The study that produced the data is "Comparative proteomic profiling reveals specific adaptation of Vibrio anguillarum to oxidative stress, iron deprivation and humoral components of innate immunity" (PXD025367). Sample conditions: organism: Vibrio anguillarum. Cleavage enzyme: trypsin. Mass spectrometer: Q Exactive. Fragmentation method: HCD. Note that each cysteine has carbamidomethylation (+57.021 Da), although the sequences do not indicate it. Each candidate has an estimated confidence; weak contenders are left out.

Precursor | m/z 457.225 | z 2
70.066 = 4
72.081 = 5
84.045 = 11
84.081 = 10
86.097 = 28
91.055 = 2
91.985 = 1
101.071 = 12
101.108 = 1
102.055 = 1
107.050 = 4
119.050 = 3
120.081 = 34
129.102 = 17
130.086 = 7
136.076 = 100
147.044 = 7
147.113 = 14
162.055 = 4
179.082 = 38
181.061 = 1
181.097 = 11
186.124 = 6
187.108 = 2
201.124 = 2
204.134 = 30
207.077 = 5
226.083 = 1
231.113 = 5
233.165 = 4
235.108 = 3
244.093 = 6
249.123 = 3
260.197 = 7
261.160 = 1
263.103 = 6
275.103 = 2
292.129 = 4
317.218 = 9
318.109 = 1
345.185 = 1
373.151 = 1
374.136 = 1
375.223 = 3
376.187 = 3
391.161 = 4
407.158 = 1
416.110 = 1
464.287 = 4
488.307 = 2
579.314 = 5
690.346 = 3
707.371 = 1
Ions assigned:
* 147.113 = y(1)
* 204.134 = y(2)
* 317.218 = y(3)
* 464.287 = y(4)
* 579.314 = y(5)
* 707.371 = y(6)
* 207.077 = b(1)
* 129.102 = y(1)-H2O
* 130.086 = y(1)-NH3
* 186.124 = y(2)-H2O
* 187.108 = y(2)-NH3
* 690.346 = y(6)-NH3
* 345.185 = y(6)-H2O++
* 318.109 = b(2)-NH3
* 179.082 = a(1)
* 233.165 = internal FL-CO
* 235.108 = internal DF-CO
* 244.093 = internal QD
* 261.160 = internal FL
* 263.103 = internal DF
* 376.187 = internal DFL
* 391.161 = internal QDF
* 84.045 = Q-NH3 immonium
* 84.081 = K-NH3 immonium
* 86.097 = L/I immonium
* 101.071 = Q immonium
* 101.108 = K immonium
* 120.081 = F immonium
* 136.076 = Y immonium
ID: (+43.01)-YQDFLGK (high)
Modified residues: carbamylation on the N-terminus | Elemental formula: C42H60N10O13 | Monoisotopic mass: 912.4341 Da | Share of listed intensity explained: 83% | Bond coverage: 6 of 6 | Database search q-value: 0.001